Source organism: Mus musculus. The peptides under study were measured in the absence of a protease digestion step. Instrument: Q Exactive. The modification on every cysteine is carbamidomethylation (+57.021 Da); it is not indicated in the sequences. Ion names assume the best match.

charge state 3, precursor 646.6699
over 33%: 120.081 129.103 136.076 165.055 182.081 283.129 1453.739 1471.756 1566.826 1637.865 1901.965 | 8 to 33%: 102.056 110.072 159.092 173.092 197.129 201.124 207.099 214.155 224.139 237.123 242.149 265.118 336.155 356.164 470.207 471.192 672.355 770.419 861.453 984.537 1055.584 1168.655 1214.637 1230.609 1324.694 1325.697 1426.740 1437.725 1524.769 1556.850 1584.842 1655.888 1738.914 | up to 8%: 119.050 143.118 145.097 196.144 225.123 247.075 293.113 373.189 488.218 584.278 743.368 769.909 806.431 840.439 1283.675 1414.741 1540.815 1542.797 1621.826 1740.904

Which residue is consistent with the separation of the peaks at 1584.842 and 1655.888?
Taking the difference yields 71.046, in agreement with alanine (A), residue mass 71.037.

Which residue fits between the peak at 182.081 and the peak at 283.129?
Gap of 101.048 observed, consistent with residue mass 101.048 for threonine (T).

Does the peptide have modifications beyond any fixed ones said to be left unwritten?
No, none to report.

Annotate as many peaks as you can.
y1 182.081
y2 283.129
b2 242.149
b3 373.189
b4 488.218
b12 1471.756
b13 1584.842
b14 1655.888
y2-H2O 265.118
y3-H2O 336.155
b2-H2O 224.139
b2-NH3 225.123
b3-NH3 356.164
b4-H2O 470.207
b4-NH3 471.192
b5-NH3 584.278
b11-H2O 1324.694
b11-NH3 1325.697
b12-H2O 1453.739
b13-H2O 1566.826
b14-H2O 1637.865
b15-H2O 1738.914
a2 214.155
a13 1556.850
internal AT-CO 145.097
internal AT 173.092
internal MD 247.075
Imm-E 102.056
Imm-Y 136.076

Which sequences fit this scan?
1) QLMDIKSRLEQEIATY (prob. 99%)

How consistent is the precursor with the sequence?
Theoretical m/z 646.6715; mass error -2.5 ppm.

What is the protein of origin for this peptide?
Keratin, type I cytoskeletal 19 (Krt19, P19001), residues 368 to 383.

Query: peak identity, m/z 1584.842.
m/z: 1584.842 | Ion: b13 | Description: the first 13 residues (QLMDIKSRLEQEI), charge 1+

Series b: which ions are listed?
b2, b3, b4, b12, b13 and b14.